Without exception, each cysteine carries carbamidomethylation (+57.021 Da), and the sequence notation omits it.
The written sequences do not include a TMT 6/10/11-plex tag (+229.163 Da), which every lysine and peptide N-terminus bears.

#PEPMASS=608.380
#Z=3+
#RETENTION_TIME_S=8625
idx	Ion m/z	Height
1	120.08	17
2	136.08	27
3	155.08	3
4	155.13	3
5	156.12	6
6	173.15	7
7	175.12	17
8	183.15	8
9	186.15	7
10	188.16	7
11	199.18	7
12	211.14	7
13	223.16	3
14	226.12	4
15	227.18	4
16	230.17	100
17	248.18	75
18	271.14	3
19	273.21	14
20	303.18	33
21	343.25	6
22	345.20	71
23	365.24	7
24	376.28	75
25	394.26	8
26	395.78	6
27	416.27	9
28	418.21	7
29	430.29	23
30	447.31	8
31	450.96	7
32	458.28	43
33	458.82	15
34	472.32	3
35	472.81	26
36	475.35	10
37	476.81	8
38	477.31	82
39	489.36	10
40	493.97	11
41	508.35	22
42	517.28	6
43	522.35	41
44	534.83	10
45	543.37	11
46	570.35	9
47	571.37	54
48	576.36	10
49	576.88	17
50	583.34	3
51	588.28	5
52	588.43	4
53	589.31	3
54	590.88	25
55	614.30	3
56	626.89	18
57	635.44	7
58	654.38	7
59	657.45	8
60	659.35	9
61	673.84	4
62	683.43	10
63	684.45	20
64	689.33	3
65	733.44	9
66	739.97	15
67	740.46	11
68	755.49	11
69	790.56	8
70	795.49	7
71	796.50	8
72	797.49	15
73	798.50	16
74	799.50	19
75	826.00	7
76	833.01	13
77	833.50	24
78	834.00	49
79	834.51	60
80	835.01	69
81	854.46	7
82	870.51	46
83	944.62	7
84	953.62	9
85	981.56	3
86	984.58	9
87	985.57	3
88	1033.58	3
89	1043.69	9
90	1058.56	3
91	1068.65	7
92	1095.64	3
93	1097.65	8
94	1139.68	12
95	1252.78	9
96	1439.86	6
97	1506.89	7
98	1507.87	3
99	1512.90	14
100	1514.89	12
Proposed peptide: DLILADYGKK
P(correct): 99%
Modifications: only the fixed ones; Elemental formula: C76[13C]12H146N15[15N]3O22; Theoretical neutral mass: 1822.1173 Da; Share of listed intensity explained: 41%; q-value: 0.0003; Stretches of unproven order: G8-K9
Interpreted peaks: whole tag at 230.17 | y4^2 at 477.31 | y1 at 376.28 | b1 at 345.20 | b3 at 571.37 | b6 at 870.51 | b2 at 458.28 | immonium Y at 136.08 | a2 at 430.29 | b4 at 684.45 | y7^2 at 626.89 | y9^2 at 739.97 | y6 at 1139.68 | a3 at 543.37 | b5 at 755.49 | y5^2 at 534.83 | y8^2 at 683.43 | y6^2 at 570.35 | y4 at 953.62 | y3 at 790.56 | y5 at 1068.65 | y3^2 at 395.78 | b7 at 1033.58

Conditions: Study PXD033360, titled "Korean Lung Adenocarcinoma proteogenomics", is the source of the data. The sample is from Homo sapiens. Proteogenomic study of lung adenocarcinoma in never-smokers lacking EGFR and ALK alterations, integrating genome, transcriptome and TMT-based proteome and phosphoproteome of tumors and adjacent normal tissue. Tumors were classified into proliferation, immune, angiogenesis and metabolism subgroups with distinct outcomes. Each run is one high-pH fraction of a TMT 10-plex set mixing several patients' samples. Sample details: material: lung tissue; clinical group: never-smoker lung adenocarcinoma without EGFR or ALK alteration; extract: tryptic peptides, high-pH reversed-phase fraction, global proteome; fraction: 12. enzyme=trypsin. Acquired on Q Exactive with HCD.